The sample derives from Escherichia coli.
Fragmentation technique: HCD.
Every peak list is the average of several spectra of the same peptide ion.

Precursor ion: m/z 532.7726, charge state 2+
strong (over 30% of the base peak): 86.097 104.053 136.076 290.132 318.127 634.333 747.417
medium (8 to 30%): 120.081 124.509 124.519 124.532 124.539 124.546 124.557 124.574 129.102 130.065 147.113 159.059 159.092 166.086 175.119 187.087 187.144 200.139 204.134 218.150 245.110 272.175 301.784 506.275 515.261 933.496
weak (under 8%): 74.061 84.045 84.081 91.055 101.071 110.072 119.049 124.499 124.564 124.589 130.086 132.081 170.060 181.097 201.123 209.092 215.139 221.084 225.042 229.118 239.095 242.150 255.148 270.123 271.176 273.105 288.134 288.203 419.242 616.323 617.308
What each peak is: y1 +R 175.119, y2 +I 288.203, y3 +M 419.242, y4 +S 506.275, y5 +Q 634.333, y6 +I 747.417, y7 +W 933.496, b2 +MW 318.127, y2-NH3 271.176, y5-H2O 616.323, y5-NH3 617.308, a2 290.132, IQ internal 242.150, WIQS internal 515.261, Q-NH3 immonium 84.045, L/I immonium 86.097, Q immonium 101.071, M immonium 104.053, W immonium 159.092
Proposed peptides: {"MWIQSMIR": 0.99}
Modifications: none
Molecular formula: C47H77N13O11S2
Monoisotopic mass: 1063.5307 Da
Share of listed intensity explained: 54%
Cleavages seen: 7 of 7
Source protein: PKHD-type hydroxylase YbiX (ybiX, P75779)
Protein positions: 173-180
Taxon: Escherichia coli
Stretches of unproven order: none